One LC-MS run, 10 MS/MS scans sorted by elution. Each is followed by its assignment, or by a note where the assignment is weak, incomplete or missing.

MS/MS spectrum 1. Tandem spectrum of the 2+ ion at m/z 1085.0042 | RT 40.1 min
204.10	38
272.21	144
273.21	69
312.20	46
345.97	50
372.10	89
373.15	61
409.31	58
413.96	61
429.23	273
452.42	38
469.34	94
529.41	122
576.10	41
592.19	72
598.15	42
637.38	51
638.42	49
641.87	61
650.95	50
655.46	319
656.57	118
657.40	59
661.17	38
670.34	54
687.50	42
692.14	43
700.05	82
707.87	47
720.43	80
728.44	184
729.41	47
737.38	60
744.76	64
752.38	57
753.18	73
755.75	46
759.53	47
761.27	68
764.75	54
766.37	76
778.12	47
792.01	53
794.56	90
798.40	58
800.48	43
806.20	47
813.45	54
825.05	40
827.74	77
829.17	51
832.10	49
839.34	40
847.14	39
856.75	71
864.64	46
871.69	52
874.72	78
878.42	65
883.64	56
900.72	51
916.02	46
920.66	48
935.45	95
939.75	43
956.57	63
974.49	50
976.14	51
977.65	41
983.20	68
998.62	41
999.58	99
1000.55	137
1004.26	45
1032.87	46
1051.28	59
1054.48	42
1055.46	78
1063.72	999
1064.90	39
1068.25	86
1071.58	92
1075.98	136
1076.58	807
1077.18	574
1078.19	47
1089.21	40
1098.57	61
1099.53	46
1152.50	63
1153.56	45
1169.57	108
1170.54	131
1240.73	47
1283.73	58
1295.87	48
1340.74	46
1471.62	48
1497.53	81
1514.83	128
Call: [Carbamyl]-AGENEREAVVANC[Carbamidomethyl]APEGPAGK
Match probability: 0.45
Explained peaks: y7 = 655.46 | y5 = 429.23 | y10 = 1000.55 | precursor-H2O++ = 1075.98 | y12 = 1170.54 | b14 = 1514.83 | y7 iso1 = 656.57 | b11 = 1169.57 | b9 = 999.58 | y11 = 1071.58 | y4 = 372.10 | b6 = 700.05 | b14-NH3 = 1497.53 | b10 = 1098.57 | b12 = 1283.73 | y7-H2O = 637.38 | b10 iso1 = 1099.53 | y14 = 1340.74 | y11-NH3 = 1054.48 | y2 = 204.10

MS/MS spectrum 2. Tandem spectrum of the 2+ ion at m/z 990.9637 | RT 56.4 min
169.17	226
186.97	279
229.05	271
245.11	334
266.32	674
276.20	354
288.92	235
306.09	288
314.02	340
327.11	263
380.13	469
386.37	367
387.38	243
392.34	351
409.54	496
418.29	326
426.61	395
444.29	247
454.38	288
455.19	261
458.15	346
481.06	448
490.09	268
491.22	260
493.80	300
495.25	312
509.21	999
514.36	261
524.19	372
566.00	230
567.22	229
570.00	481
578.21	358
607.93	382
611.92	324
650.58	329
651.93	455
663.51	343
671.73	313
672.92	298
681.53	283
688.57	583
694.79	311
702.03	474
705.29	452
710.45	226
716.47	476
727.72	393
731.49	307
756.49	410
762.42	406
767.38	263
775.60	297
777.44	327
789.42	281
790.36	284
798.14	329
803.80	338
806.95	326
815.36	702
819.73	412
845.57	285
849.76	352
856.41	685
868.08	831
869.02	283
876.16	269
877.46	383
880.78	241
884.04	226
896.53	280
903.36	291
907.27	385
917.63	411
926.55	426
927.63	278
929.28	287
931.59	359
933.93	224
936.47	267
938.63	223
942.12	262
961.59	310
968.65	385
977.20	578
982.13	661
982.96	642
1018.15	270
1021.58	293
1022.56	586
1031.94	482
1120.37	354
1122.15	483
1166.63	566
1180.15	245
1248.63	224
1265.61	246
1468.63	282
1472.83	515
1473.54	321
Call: [Carbamidomethyl]-HAGGEPANFLDVGGGASPDR
Match probability: 0.35
Explained peaks: b5 = 509.21 | y9 = 815.36 | b2 = 266.32 | precursor-H2O++ = 982.13 | y14++ = 688.57 | b11 = 1166.63 | y15 = 1472.83 | y8 = 716.47 | b4 = 380.13 | b12 = 1265.61 | b12-NH3 = 1248.63 | b9 = 938.63

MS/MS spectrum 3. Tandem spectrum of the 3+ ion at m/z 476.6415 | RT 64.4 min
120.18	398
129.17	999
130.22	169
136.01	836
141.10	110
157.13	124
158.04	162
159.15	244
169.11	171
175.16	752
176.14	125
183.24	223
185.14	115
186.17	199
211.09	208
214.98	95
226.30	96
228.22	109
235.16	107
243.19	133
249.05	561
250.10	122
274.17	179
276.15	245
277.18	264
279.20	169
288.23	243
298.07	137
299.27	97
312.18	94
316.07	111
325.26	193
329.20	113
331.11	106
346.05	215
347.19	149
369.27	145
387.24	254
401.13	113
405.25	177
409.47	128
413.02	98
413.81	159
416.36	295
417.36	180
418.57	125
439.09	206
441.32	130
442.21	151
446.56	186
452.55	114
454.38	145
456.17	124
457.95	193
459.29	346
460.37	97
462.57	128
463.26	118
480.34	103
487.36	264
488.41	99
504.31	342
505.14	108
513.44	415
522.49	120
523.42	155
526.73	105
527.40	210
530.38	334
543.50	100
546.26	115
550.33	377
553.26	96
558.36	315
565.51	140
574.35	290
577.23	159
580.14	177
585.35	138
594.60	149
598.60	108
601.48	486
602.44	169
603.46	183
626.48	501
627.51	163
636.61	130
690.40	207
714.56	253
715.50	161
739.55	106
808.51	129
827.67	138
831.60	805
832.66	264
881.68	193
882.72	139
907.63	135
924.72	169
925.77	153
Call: IYVKPLLAALK[Carbamyl]R
Match probability: 0.90
Chemical formula: C68H118N18O15
Calculated monoisotopic mass: 1426.9024 Da
Organism: Methylorubrum extorquens
Explained peaks: Imm-Y = 136.01 | y1 = 175.16 | a2 = 249.05 | y5 or b5 = 601.48 | y3 = 459.29 | b4 = 504.31 | y4 = 530.38 | b4-NH3 = 487.36 | b2 = 277.18 | y6 or b6 = 714.56 | y8 = 924.72 | y7 or b7 = 827.67 | y1-H2O = 157.13 | y2-NH3 = 329.20 | b4 iso1 = 505.14 | b4-NH3 iso1 = 488.41 | y3 iso1 = 460.37

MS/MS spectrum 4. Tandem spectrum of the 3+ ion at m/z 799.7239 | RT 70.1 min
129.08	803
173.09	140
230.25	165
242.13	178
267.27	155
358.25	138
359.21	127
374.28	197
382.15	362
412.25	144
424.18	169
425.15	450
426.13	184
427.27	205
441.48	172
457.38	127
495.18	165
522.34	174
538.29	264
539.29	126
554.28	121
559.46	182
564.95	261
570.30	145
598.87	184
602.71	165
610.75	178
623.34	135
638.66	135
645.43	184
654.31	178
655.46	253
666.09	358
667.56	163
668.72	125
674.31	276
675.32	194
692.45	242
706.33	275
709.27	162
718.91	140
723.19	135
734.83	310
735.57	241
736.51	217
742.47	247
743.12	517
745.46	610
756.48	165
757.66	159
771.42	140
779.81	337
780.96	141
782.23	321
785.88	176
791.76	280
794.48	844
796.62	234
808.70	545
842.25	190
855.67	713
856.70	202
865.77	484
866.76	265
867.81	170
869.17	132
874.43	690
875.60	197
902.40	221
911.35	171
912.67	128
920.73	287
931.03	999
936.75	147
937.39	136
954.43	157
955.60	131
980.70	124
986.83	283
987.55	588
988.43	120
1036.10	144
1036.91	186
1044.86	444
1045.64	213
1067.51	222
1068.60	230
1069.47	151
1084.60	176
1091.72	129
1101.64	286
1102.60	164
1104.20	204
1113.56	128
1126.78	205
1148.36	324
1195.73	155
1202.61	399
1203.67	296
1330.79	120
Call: [Carbamyl]-EHDIEDTALKTNLEAAEEVAR
Match probability: 0.30
Explained peaks: y8 = 874.43 | y7 = 745.46 | y9 = 987.55 | y15++ = 808.70 | y16++ = 865.77 | b3 = 425.15 | y19++ = 1044.86 | y11 = 1202.61 | y12++ = 666.09 | b6 = 782.23 | y11 iso1 = 1203.67 | y10 = 1101.64 | y6 = 674.31 | b4 = 538.29 | b9 = 1067.51 | y8 iso1 = 875.60 | y10 iso1 = 1102.60 | b8 = 954.43 | b1 = 173.09 | b4 iso1 = 539.29 | y9 iso1 = 988.43 | y12 = 1330.79

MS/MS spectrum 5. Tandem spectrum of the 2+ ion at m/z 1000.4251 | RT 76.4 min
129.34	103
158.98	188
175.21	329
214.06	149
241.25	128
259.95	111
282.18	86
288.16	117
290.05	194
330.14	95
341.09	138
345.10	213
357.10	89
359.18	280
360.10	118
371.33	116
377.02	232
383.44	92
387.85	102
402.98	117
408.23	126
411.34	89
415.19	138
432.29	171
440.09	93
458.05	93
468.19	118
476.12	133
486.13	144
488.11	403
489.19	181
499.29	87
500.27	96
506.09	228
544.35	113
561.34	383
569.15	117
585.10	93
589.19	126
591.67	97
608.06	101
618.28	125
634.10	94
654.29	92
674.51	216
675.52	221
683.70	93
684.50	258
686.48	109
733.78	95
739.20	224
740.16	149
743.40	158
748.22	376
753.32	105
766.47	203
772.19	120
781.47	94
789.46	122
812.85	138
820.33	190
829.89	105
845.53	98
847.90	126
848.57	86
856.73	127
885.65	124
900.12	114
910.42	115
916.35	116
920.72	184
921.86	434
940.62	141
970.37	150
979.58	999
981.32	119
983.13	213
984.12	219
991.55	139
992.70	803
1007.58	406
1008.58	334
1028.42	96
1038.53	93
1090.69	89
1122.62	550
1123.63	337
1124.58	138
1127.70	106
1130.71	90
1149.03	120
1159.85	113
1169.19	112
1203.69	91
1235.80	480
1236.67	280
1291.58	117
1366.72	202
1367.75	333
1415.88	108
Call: [Carbamyl]-DMSEQMLDSMDIEKER
Match probability: 0.90
Chemical formula: C78H130N22O33S3
Calculated monoisotopic mass: 1998.8333 Da
Organism: Methylorubrum extorquens
Explained peaks: y9 = 1122.62 | y10 = 1235.80 | y15++ = 921.86 | y8 = 1007.58 | y4 = 561.34 | y12++ or b6-NH3 = 748.22 | y9 iso1 = 1123.63 | y1 = 175.21 | b3-H2O = 359.18 | y10 iso1 = 1236.67 | b4 = 506.09 | y5 = 674.51 | y11 = 1366.72 | b2 = 290.05 | b1 = 158.98 | y3 = 432.29 | precursor-H2O++ = 991.55 | y6 = 789.46 | y4-NH3 = 544.35

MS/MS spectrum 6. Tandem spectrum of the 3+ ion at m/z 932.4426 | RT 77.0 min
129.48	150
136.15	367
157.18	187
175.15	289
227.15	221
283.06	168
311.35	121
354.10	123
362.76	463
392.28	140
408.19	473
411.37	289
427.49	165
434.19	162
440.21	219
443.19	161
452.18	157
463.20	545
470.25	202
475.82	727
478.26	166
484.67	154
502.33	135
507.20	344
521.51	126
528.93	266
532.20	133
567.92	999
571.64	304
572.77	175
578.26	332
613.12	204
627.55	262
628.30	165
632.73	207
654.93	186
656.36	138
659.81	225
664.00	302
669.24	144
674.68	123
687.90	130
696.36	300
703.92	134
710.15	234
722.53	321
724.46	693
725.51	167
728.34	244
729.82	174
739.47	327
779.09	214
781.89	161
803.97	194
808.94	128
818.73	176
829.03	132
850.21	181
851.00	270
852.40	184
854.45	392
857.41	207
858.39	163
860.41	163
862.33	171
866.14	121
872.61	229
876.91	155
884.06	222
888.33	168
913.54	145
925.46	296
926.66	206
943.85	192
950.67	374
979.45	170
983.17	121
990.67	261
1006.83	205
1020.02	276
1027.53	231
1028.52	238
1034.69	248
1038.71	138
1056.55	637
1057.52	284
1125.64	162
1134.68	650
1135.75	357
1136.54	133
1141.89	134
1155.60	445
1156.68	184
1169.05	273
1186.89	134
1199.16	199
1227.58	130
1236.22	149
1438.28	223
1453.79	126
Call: [Carbamyl]-VHAYGGPEAMVYEDVPSPEPGPGQIR
Match probability: 0.60
Explained peaks: y11++ = 567.92 | y9++ = 475.82 | y7 = 724.46 | y11 = 1134.68 | b10 = 1056.55 | b9++ = 463.20 | y7++ = 362.76 | b11 = 1155.60 | b8 = 854.45 | y9 = 950.67 | Imm-Y = 136.15 | y11 iso1 = 1135.75 | b11++ = 578.26 | y14++ = 739.47 | b9 = 925.46 | y1 = 175.15 | b10 iso1 = 1057.52 | b10++ = 528.93 | y6 = 627.55 | a10 = 1028.52 | y1-H2O = 157.18 | b11 iso1 = 1156.68 | y7 iso1 = 725.51 | b6 = 628.30 | b14++ = 781.89 | y22++ = 1141.89

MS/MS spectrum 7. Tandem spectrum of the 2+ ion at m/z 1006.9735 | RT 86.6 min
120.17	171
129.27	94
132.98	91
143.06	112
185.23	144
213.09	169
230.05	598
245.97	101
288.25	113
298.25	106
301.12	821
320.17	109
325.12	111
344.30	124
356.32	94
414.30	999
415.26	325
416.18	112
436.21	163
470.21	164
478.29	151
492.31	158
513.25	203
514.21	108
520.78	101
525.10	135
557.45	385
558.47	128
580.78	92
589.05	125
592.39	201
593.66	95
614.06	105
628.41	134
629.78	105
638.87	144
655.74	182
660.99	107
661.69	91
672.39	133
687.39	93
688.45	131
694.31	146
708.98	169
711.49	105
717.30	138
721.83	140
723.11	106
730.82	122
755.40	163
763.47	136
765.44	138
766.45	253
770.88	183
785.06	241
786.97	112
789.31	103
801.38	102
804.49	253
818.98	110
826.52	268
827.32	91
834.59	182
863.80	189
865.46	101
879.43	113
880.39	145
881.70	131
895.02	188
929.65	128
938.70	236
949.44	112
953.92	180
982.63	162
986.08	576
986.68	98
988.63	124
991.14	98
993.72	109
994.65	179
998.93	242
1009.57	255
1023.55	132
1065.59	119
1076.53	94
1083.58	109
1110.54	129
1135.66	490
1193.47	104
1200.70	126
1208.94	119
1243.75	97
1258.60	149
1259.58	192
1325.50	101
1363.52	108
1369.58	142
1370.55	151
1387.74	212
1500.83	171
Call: [Carbamyl]-DAAIVLESYGFPDEC[Carbamidomethyl]KR
Match probability: 0.85
Chemical formula: C87H133N23O30S
Calculated monoisotopic mass: 2011.9309 Da
Organism: Methylorubrum extorquens
Explained peaks: b4 = 414.30 | b3 = 301.12 | b2 = 230.05 | b4 iso1 = 415.26 | y6 = 804.49 | y11 = 1387.74 | b5 = 513.25 | y4 = 592.39 | Imm-F = 120.17 | y12 = 1500.83 | b7 = 755.40 | y10 = 1258.60

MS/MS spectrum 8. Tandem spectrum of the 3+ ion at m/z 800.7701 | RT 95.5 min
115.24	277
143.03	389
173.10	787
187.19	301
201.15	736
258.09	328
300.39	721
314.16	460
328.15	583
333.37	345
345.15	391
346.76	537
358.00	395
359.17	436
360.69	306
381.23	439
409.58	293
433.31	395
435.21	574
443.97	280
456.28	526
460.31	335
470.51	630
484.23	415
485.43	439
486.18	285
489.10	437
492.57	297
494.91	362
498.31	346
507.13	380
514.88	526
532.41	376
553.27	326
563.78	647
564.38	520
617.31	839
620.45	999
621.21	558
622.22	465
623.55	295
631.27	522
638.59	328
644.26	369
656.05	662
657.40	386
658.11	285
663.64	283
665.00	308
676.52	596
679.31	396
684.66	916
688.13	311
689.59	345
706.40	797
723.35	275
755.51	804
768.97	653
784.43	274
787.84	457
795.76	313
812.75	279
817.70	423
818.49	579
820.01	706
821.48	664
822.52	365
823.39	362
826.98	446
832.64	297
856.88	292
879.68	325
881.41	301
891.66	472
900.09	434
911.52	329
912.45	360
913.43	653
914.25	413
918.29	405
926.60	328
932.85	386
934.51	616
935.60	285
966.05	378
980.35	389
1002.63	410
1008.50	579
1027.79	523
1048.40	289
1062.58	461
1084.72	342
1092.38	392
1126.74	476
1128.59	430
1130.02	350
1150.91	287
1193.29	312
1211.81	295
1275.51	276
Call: unassigned

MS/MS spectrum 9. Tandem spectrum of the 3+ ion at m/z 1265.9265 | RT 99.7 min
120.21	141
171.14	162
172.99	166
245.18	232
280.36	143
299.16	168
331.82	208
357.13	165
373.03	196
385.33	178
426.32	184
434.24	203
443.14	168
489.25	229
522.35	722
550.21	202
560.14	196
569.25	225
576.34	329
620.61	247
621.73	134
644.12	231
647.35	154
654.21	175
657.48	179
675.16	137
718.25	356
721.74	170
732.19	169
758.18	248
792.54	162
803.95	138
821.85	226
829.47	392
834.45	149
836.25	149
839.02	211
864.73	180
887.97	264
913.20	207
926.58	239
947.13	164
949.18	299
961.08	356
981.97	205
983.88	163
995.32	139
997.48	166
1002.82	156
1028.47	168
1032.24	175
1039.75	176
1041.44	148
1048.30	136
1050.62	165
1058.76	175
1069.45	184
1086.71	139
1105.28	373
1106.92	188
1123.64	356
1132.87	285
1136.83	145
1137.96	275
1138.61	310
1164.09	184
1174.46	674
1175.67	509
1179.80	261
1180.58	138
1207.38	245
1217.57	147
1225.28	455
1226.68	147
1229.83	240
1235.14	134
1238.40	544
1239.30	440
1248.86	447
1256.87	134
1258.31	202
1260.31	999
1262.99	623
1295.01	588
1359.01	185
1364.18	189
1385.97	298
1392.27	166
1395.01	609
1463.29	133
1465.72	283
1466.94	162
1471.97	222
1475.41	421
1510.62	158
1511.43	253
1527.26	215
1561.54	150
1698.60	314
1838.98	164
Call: VGDGAC[Carbamidomethyl]DTAC[Carbamidomethyl]AEIQAALETAGLSVLYDDRDERPGAK at M+1
Match probability: 0.85
Alternatives: VGDGAC[Carbamidomethyl]DTAC[Carbamidomethyl]AEIQ[Deamidated]AALETAGLSVLYDDRDERPGAK 0.05
Chemical formula: C156H252N46O60S2
Calculated monoisotopic mass: 3793.7523 Da
Organism: Methylorubrum extorquens
Explained peaks, taking the likeliest candidate: y9++ = 522.35 | y22++ or b33+++ = 1174.46 | y26++ = 1395.01 | y24++ = 1295.01 | y23++ = 1238.40 | y12++ = 718.25 | y31++ = 1698.60 | y21++ = 1138.61 | y31+++ = 1132.87 | b8-H2O = 758.18 | b12 = 1207.38 | y18++ = 981.97 | b6 = 560.14 | y6 = 657.48 | y28++ = 1510.62 | b20++ = 1002.82 | b7 = 675.16

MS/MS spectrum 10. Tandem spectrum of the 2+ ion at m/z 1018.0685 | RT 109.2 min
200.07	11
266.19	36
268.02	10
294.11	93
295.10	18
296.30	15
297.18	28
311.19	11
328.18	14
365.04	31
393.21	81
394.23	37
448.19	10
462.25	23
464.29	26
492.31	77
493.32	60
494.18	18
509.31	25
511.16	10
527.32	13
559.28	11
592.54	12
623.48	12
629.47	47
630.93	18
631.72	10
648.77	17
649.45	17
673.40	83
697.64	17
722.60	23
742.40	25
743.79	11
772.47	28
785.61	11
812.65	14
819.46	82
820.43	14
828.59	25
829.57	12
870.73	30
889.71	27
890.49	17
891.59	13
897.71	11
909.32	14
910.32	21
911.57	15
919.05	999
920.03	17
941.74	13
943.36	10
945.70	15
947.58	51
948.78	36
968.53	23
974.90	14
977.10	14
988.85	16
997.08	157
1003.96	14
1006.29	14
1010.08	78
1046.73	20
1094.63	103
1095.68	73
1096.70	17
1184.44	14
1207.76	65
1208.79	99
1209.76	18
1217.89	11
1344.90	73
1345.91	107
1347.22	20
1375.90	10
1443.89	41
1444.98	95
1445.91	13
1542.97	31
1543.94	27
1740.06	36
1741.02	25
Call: [Carbamyl]-GVPPVVVHLFGAPFITWR
Match probability: 0.85
Chemical formula: C100H147N25O21
Calculated monoisotopic mass: 2034.1203 Da
Explained peaks: y9 = 1094.63 | y6 = 819.46 | y11 = 1344.90 | y9 iso1 = 1095.68 | y10 = 1207.76 | b5 = 493.32 | y8 = 947.58 | y12 = 1443.89 | b4 = 394.23 | y13 = 1542.97 | b3 = 297.18 | y13 iso1 = 1543.94 | b8 = 828.59 | y3 = 462.25 | b5 iso1 = 494.18 | y6 iso1 = 820.43 | b8 iso1 = 829.57

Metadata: Sample origin: Methylorubrum extorquens PA1. Sample conditions: strain: PA1; material: bacterial cells. Protease: trypsin. Acquisition details: instrument Orbitrap Fusion, fragmentation HCD. Fragment tolerance: 0.5 m/z.